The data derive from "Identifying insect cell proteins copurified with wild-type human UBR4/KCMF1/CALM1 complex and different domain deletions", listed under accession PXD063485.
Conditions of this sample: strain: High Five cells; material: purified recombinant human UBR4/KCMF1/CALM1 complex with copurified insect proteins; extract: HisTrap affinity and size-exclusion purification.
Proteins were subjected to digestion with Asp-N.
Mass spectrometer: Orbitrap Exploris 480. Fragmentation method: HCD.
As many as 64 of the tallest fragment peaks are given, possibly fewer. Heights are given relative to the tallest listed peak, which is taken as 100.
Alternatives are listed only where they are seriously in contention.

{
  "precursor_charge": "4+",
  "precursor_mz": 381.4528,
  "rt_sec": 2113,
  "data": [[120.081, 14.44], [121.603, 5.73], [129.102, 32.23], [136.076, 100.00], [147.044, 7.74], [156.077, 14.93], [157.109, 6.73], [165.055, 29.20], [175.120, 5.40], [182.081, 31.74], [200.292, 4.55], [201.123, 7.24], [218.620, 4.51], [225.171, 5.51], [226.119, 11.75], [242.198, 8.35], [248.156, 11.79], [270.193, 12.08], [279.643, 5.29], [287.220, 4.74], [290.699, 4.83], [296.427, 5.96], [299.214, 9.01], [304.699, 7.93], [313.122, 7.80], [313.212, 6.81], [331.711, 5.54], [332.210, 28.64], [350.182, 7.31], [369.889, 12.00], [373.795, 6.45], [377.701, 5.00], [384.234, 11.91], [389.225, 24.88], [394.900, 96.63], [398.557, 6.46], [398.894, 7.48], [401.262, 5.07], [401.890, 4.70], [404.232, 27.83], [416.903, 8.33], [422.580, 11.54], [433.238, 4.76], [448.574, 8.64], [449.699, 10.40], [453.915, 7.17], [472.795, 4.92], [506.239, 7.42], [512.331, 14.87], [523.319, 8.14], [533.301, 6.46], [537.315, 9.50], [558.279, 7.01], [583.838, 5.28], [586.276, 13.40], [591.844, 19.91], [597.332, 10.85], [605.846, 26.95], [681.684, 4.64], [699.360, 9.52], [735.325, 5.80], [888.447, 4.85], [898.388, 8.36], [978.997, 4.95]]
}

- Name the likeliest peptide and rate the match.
  RLNKIYREHMY
How sure: 0.99

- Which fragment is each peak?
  [(182.081, "y1"), (313.122, "y2"), (735.325, "y5"), (898.388, "y6"), (449.699, "y6++"), (506.239, "y7++"), (270.193, "b2"), (384.234, "b3"), (512.331, "b4"), (313.212, "b5++"), (472.795, "b7++"), (537.315, "b8++"), (605.846, "b9++"), (404.232, "b9+++"), (248.156, "b4-NH3++"), (304.699, "b5-NH3++"), (597.332, "b9-NH3++"), (242.198, "a2"), (586.276, "internal YREH"), (136.076, "imm. Y")]

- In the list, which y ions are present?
  y1, y2, y5, y6 and y7.

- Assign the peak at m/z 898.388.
  Identity of m/z 898.388: y6 - the last 6 residues (YREHMY), charge 1+.

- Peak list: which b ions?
  b2, b3, b4, b5, b7, b8 and b9.

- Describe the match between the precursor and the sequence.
  By calculation the m/z is 381.4541, which means an error of -3.5 ppm.